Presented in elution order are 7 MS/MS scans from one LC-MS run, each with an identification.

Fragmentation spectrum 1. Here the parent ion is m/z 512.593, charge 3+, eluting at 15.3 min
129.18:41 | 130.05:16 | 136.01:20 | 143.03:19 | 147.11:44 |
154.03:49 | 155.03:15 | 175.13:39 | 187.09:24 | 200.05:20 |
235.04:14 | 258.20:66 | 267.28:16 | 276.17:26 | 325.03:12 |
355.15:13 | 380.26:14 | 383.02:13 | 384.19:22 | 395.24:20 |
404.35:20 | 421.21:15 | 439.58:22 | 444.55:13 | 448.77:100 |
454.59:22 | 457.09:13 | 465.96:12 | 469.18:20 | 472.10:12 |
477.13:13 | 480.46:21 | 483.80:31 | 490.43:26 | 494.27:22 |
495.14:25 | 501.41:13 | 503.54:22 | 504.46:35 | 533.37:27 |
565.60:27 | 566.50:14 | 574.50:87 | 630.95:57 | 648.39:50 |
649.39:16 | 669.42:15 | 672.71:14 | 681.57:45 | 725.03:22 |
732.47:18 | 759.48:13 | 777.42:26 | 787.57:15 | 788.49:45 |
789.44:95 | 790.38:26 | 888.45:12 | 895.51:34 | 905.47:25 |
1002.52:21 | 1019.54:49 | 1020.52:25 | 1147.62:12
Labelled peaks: 574.50: y9++, 258.20: b3-H2O or y2-H2O, 630.95: b11++ or y10++, 648.39: y5, 1019.54: y8, 681.57: y11++ or b12++, 147.11: a2, 175.13: y1 or b2, 483.80: y12+++, 533.37: y4, 276.17: y2 or b3, 777.42: y6, 1020.52: y8 13C, 905.47: y7, 725.03: y12++, 1002.52: y8-NH3, 404.35: y3, 267.28: y4++, 649.39: y5 13C, 421.21: y10+++ or b11+++, 380.26: b7++ or y6-H2O++, 759.48: b7, 501.41: y8-H2O++, 1147.62: y9, 888.45: b8
Best match: SSTLKNQEDEKTR (prob. 99%)
Organism: Mus musculus

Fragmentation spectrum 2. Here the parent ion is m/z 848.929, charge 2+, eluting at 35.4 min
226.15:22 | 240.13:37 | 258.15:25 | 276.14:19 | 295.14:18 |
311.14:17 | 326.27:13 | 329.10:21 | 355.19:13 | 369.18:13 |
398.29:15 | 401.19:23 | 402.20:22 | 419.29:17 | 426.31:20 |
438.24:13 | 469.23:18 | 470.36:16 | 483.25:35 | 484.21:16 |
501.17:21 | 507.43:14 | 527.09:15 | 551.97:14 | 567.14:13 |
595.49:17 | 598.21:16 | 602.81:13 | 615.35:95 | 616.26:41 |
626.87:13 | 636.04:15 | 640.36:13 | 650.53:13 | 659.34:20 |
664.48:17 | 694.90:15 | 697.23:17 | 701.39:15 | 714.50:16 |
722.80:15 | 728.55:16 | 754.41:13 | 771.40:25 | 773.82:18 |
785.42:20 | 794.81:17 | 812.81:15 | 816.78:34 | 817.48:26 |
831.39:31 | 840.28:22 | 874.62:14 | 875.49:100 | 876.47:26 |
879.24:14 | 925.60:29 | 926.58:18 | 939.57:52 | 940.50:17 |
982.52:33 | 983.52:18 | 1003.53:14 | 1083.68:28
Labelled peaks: 615.35: b5, 616.26: b5 13C, 925.60: b8, 840.28: precursor-H2O++, 276.14: y2, 926.58: b8 13C, 714.50: b6, 701.39: y7
Best match: LPPM(ox)C(cam)VNPAPGGTITR (prob. 90%)

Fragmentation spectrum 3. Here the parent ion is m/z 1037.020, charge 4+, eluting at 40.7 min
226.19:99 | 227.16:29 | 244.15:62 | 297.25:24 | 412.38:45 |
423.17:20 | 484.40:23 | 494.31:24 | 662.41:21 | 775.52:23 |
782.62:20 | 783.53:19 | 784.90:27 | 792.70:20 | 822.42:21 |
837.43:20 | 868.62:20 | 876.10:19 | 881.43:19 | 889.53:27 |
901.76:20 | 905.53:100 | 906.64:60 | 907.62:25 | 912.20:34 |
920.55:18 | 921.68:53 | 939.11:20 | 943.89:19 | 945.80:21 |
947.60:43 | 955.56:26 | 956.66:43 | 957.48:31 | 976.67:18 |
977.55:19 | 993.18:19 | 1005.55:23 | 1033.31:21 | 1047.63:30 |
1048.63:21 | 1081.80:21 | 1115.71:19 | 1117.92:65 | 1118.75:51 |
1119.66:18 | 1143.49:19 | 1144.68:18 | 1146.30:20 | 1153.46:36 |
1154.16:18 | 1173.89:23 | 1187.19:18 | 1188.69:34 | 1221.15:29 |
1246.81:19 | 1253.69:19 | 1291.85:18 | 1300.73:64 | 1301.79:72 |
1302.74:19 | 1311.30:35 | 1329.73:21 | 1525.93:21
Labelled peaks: 905.53: y9, 226.19: y2-H2O, 1301.79: b24-H2O++ or b38+++, 1117.92: y23++, 1300.73: y14, 244.15: y2, 906.64: y9 13C, 412.38: y4, 956.66: b17++, 1153.46: y24++, 1188.69: b11 or b34+++, 1047.63: y11, 297.25: y3-H2O, 1525.93: y16, 1048.63: y11 13C, 792.70: b14++, 1246.81: b23++, 976.67: y10
Best match: DGTGWASKQEQHEEEKAPEVSPAQPKPGVAAPPEVAPAPK (prob. 90%)
Organism: Mus musculus

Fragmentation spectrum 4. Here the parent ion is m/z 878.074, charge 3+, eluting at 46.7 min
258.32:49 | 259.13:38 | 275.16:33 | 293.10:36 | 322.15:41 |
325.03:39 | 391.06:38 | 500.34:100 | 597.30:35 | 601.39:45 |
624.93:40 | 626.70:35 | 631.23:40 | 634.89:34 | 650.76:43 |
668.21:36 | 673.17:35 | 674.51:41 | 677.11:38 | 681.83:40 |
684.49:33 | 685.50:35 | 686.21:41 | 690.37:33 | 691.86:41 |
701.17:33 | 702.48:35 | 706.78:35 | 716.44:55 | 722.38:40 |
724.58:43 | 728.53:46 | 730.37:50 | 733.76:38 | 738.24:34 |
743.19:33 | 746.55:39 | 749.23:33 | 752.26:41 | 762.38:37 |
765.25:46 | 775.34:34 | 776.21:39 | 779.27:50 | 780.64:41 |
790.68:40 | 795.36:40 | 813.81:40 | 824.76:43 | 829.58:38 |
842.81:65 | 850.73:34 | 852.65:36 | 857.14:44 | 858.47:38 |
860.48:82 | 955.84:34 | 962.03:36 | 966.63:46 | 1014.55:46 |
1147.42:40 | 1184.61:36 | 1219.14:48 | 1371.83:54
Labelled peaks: 500.34: y4, 730.37: y6, 1014.55: y9, 601.39: y5, 686.21: y13++, 322.15: b3, 858.47: y7, 1184.61: y11, 962.03: y17++, 275.16: y2
Best match: TGYESGDYEM(ox)LGEGLGVKETPQQK (prob. 90%)
Organism: Mus musculus

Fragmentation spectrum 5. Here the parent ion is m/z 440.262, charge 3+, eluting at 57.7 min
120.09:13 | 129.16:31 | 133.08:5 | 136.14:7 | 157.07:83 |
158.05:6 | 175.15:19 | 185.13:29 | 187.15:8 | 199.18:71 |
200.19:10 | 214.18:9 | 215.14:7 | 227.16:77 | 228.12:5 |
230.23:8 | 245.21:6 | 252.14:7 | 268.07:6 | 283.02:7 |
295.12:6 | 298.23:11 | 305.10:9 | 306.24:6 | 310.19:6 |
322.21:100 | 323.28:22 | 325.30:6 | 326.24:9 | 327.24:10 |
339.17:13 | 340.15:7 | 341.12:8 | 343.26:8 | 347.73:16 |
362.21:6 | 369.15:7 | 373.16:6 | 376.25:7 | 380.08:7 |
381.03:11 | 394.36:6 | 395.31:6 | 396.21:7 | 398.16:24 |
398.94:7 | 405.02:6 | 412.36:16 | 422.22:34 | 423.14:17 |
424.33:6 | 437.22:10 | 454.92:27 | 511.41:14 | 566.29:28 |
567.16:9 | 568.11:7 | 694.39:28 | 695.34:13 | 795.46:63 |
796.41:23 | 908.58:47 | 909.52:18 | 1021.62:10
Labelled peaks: 322.21: y2, 157.07: a2 or y1-H2O, 795.46: y6, 908.58: y7, 185.13: b2, 694.39: y5, 566.29: y4, 454.92: y7++, 398.16: y6++, 796.41: y6 13C, 175.15: y1, 909.52: y7 13C, 347.73: y5++, 511.41: y8++, 695.34: y5 13C, 339.17: y5-NH3++ or y5-H2O++, 120.09: Imm-F, 298.23: b3, 437.22: y3, 1021.62: y8, 567.16: y4 13C
Best match: ALLLLTKEDFR (prob. 99%)
Organism: Mus musculus

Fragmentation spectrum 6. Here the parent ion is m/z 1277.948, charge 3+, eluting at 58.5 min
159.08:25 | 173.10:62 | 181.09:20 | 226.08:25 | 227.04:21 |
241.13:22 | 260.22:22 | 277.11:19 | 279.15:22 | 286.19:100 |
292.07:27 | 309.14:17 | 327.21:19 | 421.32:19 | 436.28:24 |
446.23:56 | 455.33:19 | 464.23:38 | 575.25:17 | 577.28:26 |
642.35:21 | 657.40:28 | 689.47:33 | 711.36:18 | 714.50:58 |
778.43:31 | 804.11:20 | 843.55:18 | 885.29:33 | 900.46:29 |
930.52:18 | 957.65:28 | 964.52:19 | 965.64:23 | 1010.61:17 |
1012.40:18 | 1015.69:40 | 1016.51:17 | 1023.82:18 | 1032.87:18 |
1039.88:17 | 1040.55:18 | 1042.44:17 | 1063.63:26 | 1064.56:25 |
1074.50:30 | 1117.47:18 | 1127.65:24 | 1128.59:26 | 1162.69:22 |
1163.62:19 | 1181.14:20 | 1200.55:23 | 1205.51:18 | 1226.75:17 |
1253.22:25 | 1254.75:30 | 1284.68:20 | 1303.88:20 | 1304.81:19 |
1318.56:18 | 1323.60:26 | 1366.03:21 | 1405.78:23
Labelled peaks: 286.19: b3, 173.10: b2, 446.23: y3, 1015.69: b18-H2O++, 778.43: y6, 1074.50: b19++, 657.40: b6-NH3, 1128.59: y30+++, 577.28: b5, 159.08: Imm-W, 1127.65: y9, 1405.78: a13, 1200.55: y21++, 260.22: y2, 1303.88: b24++, 964.52: y8, 1040.55: b9, 843.55: y15++, 1226.75: y10 or y22-H2O++
Best match: TAIYQPQTHPQPAPYGHC(cam)VTDSGVVYSVGM(ox)QWLK (prob. 90%)
Organism: Mus musculus

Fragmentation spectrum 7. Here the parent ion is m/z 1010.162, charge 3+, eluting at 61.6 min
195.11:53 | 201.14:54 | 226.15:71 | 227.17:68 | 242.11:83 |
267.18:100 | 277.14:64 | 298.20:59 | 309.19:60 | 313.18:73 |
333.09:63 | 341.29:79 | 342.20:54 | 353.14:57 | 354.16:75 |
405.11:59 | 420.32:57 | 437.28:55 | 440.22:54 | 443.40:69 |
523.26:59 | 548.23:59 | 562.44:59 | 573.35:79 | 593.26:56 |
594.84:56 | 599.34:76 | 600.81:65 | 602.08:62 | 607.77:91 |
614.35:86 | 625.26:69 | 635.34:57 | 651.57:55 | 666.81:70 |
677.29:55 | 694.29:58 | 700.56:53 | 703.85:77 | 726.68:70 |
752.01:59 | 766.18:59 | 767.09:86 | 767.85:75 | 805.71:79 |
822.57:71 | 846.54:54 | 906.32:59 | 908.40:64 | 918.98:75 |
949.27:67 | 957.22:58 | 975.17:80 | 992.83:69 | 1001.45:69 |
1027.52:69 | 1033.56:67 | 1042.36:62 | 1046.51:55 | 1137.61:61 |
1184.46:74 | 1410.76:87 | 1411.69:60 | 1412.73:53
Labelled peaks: 1410.76: y11, 614.35: b7, 242.11: b3, 341.29: b4, 1184.46: y9, 1033.56: b11, 333.09: y2, 1411.69: y11 13C, 562.44: y4, 440.22: b5
Best match: SPGVVSSPPPQQSLGLSPEASWDYTQWK (prob. 90%)
Organism: Mus musculus

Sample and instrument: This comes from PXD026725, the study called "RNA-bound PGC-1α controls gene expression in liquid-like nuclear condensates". The biological source of the sample is Mus musculus. Enzyme used for proteolysis: trypsin. MS2 resolution: low (0.5 m/z tolerance).